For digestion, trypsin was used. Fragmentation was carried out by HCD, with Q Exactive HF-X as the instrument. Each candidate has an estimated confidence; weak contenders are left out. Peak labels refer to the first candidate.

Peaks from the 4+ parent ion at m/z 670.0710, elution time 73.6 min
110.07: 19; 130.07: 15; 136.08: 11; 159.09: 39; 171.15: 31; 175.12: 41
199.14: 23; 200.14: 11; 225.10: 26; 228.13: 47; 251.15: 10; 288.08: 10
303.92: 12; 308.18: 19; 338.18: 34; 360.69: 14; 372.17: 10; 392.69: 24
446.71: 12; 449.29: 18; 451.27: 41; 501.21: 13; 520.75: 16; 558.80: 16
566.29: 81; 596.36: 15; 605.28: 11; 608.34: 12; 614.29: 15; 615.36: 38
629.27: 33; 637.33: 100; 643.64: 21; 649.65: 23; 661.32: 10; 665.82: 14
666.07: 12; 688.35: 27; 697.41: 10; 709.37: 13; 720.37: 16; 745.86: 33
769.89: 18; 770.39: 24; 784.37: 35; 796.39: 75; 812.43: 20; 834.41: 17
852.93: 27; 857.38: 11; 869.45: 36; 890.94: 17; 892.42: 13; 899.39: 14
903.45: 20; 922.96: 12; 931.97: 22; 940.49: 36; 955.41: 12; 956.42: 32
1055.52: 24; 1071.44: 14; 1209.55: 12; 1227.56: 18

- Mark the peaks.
  175.12: y1, 615.36: y5, 308.18: y5++, 558.80: y9++, 608.34: y10++, 688.35: y11++, 745.86: y12++, 796.39: y13++, 852.93: y14++, 903.45: y15++, 931.97: y16++, 225.10: b2, 372.17: b3, 501.21: b4, 629.27: b5, 922.96: y16-H2O++, 955.41: b8-H2O, 665.82: prec-NH3++++, 110.07: imm. H, 159.09: imm. W, 666.07: prec-NH3++++ isotope

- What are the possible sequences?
  SHFEQWGTLTDC[Carbamidomethyl]VVMRDPNTKR [0.99]

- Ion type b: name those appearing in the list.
  b2, b3, b4 and b5.